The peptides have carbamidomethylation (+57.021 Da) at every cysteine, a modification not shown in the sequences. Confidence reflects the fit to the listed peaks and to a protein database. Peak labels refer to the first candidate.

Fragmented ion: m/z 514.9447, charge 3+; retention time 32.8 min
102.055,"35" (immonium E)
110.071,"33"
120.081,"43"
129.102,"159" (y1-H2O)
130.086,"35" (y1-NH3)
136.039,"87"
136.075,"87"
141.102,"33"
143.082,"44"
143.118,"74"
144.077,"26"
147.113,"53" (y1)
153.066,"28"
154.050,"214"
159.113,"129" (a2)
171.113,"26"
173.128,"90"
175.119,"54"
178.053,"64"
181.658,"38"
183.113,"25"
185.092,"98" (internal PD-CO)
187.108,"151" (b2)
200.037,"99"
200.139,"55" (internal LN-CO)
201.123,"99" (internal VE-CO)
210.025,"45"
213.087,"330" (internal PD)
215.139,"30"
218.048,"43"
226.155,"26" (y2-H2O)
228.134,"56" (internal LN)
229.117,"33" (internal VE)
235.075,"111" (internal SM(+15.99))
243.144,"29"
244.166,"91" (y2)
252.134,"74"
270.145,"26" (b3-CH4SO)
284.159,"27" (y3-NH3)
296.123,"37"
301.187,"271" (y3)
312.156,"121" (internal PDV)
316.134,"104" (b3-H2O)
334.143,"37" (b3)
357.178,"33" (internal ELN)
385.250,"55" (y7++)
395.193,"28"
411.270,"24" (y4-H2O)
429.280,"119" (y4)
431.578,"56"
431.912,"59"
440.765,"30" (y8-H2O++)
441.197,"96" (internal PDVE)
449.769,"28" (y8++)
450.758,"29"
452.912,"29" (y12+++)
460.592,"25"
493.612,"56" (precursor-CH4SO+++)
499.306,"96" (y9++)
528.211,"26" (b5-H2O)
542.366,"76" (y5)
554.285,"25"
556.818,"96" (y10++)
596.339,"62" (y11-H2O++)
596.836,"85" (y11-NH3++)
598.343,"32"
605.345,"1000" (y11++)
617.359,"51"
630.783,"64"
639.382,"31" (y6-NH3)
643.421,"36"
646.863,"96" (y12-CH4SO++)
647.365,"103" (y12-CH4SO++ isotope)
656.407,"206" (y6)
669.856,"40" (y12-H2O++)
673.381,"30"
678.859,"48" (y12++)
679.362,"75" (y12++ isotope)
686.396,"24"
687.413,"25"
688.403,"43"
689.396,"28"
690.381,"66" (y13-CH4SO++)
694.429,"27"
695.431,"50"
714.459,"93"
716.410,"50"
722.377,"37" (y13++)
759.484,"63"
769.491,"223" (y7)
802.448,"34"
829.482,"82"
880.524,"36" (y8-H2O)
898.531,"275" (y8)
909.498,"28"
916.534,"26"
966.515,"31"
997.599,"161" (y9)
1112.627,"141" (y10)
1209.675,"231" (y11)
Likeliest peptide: VSM(+15.99)PDVELNLKGPK (firm, 99%)
PTMs: oxidation on M3; Molecular formula: C67H115N17O22S; Bond coverage: 13 of 13; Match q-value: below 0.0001; From protein: AHNAK nucleoprotein (Ahnak, E9Q616); Position in protein: 3143-3156; Protein's organism: Mus musculus; Measured neutral mass: 1541.812 Da; Residues the ladder does not order: none

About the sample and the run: organism=Mus musculus. Experimental condition: material: keratinocytes; genotype: Cre-inducible TurboID-MAP3K1 transgenic. The proteins had been digested by trypsin. MS instrument: Orbitrap Eclipse | fragmentation: HCD.